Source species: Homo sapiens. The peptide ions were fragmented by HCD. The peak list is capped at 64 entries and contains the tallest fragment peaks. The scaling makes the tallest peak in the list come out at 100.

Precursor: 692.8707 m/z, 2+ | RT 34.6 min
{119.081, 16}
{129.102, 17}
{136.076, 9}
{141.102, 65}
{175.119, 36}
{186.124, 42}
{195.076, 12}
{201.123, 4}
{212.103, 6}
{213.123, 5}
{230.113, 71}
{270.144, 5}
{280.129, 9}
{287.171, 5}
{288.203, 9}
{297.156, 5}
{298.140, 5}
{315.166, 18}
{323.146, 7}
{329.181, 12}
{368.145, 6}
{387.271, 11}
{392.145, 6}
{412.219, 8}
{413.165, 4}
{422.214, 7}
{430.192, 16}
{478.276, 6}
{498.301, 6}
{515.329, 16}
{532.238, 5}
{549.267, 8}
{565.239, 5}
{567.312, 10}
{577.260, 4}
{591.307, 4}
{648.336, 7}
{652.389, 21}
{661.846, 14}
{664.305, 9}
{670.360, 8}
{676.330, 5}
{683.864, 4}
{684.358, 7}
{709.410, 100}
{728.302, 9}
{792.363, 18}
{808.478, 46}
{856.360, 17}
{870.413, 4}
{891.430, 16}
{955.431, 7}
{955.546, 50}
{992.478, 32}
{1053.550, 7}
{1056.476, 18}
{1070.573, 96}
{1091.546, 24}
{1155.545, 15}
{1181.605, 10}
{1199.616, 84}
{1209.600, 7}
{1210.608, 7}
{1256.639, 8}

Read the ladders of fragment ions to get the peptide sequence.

Precursor at m/z 692.8707 and 2+, hence neutral mass 1383.727 Da.

y-ion series, C-terminus onward, starting at 19.018 (water plus a proton):
y1 175.119: +156.101 = R
y2 288.203: +113.084 = L/I
y3 387.271: +99.068 = V
y4 515.329: +128.058 = Q
y5 652.389: +137.060 = H
y6 709.410: +57.021 = G
y7 808.478: +99.068 = V
y8 955.546: +147.068 = F
y9 1070.573: +115.027 = D
y10 1199.616: +129.043 = E
What is left from the last y ion to MH+: 185.12 = a gap consistent with G + K

Here is the b series, read from the N-terminus and starting from a proton (1.007):
b2 186.124: +185.117 = a gap consistent with G + K
b3 315.166: +129.042 = E
b4 430.192: +115.026 = D
b5 577.260: +147.068 = F
b6 676.330: +99.070 = V
b8 870.413: +194.083 = a gap consistent with G + H

Combined: [185.117]EDFVGHQVLR. These steps give only the mass of each gap. L is written for L/I.

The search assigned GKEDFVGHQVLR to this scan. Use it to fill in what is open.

GK weighs 185.116, for the gap of 185.117.
The whole peptide comes to 1383.726 Da, against 1383.727 measured.

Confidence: 99%
Fragment annotation:
  175.119 y1
  186.124 b2
  287.171 a3
  288.203 y2
  297.156 b3-H2O
  298.140 b3-NH3
  315.166 b3
  323.146 int GHQ
  387.271 y3
  392.145 int EDF
  413.165 b4-NH3
  422.214 int VGHQ
  430.192 b4
  478.276 y8++
  498.301 y4-NH3
  515.329 y4
  549.267 b10++
  577.260 b5
  591.307 y10-H2O++
  648.336 a6
  652.389 y5
  676.330 b6
  683.864 prec-H2O++
  684.358 prec-NH3++
  709.410 y6
  808.478 y7
  870.413 b8
  955.546 y8
  1053.550 y9-NH3
  1070.573 y9
  1181.605 y10-H2O
  1199.616 y10